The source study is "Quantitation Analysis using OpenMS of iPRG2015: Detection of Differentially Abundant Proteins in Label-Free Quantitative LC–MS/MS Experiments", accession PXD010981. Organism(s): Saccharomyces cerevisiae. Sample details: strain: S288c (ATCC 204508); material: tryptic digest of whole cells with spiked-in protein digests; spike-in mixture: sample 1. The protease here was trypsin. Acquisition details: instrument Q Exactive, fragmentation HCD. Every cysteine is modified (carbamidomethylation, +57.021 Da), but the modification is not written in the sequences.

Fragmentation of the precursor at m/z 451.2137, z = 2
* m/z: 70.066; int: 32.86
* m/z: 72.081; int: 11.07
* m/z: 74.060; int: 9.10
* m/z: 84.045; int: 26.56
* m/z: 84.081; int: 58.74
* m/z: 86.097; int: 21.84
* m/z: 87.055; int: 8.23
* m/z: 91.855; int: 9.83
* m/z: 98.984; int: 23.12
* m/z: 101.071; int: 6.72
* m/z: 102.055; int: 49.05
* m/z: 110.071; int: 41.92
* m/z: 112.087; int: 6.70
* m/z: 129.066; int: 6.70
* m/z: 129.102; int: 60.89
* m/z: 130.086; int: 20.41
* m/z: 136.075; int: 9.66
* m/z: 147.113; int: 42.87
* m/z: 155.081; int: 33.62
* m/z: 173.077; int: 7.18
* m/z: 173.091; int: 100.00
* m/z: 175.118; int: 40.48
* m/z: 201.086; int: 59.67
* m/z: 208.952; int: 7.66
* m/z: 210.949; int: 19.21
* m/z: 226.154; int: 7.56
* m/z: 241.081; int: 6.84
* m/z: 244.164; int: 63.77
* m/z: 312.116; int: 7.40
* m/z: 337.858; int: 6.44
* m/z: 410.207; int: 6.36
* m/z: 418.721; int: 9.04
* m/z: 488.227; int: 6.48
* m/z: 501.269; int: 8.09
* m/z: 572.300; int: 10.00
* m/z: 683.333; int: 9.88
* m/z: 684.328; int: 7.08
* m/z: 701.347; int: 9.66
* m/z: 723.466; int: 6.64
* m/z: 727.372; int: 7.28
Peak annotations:
mz,ion
147.113,y1
244.164,y2
501.269,y4
572.300,y5
701.347,y6
201.086,b2
129.102,y1-H2O
130.086,y1-NH3
226.154,y2-H2O
683.333,y6-H2O
684.328,y6-NH3
312.116,b3-H2O
173.091,a2
70.066,Imm-P
84.045,Imm-E-H2O
84.081,Imm-K-NH3
101.071,Imm-Q
102.055,Imm-E
Proposed sequence: AEEAEQPK (0.99)
Mods: none
Theoretical neutral mass: 900.4189 Da
Precursor mass error: -6.7 ppm
Explained intensity: 66%
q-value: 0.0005
Taxon: Saccharomyces cerevisiae